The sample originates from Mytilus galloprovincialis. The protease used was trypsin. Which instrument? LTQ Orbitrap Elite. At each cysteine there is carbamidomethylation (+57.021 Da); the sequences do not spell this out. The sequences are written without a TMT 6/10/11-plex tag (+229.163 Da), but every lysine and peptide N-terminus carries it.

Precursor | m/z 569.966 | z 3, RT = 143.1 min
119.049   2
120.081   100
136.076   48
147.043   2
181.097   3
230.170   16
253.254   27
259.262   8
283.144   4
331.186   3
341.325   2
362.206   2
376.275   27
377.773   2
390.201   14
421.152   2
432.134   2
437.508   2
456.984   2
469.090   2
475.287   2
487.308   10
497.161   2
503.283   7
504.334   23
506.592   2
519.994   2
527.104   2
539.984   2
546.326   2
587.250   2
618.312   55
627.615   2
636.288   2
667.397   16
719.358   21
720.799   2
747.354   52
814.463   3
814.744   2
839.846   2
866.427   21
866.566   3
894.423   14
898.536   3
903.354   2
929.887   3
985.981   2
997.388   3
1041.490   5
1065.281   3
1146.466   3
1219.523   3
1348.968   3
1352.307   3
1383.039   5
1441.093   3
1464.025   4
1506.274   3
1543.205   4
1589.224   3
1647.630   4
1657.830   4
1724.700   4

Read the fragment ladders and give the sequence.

The 3+ precursor ion, m/z 569.966, has neutral mass 1706.876 Da.

y ions, from the C-terminus, starting at water plus a proton (19.018):
y1 376.275: +357.257 = K(+229.16)
y2 504.334: +128.059 = Q
y3 667.397: +163.063 = Y
y4 814.463: +147.066 = F
Last y ion to whole peptide (MH+): 893.42 = residues left unassigned

Starting from a proton (1.007), the b series reads from the N-terminus:
b1 390.201: +389.194 = C(+57.02) with the terminal +229.16
b2 503.283: +113.082 = L/I
b3 618.312: +115.029 = D
b4 747.354: +129.042 = E
b5 894.423: +147.069 = F
b6 1041.490: +147.067 = F
Last b ion to whole peptide (MH+, less water): 648.38 = residues left unassigned

Result: CIDEFFYQK, 1706.874 Da (calculated). The steps do not tell L from I, so the letters chosen there are not shown by the ladders.

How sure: 99%
Peak identities: 120.081: Imm-F, 136.076: Imm-Y, 230.170: cleaved tag, 362.206: a(1), 376.275: y(1), 390.201: b(1), 475.287: a(2), 487.308: y(2)-NH3, 503.283: b(2), 504.334: y(2), 587.250: EFFY internal, 618.312: b(3), 667.397: y(3), 719.358: a(4), 747.354: b(4), 814.463: y(4), 866.427: a(5), 894.423: b(5), 1041.490: b(6)